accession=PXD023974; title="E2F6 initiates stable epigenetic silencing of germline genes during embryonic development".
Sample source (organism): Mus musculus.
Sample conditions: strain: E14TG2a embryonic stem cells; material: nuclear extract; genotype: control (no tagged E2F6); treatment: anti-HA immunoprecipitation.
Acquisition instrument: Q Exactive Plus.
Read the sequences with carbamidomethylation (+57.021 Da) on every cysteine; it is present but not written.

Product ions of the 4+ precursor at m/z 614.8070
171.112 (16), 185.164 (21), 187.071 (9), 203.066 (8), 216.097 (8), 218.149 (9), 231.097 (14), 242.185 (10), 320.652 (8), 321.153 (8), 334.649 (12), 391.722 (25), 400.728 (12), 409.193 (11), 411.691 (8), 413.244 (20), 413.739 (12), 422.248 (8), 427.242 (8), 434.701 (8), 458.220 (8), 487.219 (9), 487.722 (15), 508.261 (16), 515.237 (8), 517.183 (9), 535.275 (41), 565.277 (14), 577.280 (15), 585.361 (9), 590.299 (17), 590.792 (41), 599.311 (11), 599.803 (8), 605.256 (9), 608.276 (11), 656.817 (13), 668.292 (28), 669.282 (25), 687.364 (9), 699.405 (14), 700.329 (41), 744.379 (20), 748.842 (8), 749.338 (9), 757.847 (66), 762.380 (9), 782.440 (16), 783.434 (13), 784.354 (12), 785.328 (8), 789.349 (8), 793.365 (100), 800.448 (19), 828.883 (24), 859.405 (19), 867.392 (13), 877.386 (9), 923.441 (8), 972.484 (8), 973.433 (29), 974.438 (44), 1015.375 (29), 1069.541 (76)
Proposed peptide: IKTELNTAADSDQPLDKTCHAK (near certain, 99%)
Elemental formula: C102H170N30O38S; Monoisotopic mass: 2455.2013 Da; Error: -1.0 ppm; Organism: Mus musculus; Stretches of unproven order: I1-K2, T3-L5, D12-Q13, K17-T18, C19-H20, A21-K22
Labelled peaks:
* 793.37 = y14(2+)
* 1069.54 = y9
* 757.85 = y13(2+)
* 700.33 = y12(2+)
* 590.79 = y10-NH3(2+)
* 535.28 = y9(2+)
* 391.72 = b7-H2O(2+)
* 828.88 = y15(2+)
* 744.38 = y6
* 800.45 = b7
* 859.41 = y7
* 590.30 = y10-H2O(2+)
* 782.44 = b7-H2O
* 699.41 = b6
* 231.10 = internal-TE
* 656.82 = y11(2+)
* 783.43 = b7-H2O+i
* 400.73 = b7(2+)
* 784.35 = y14-H2O(2+)
* 242.19 = b2
* 585.36 = b5
* 749.34 = y13-NH3(2+)
* 218.15 = y2
* 187.07 = internal-AD
* 203.07 = internal-DS
* 458.22 = internal-TELN
* 515.24 = y4
* 748.84 = y13-H2O(2+)
* 427.24 = b8-H2O(2+)
* 972.48 = y8
* 216.10 = internal-NT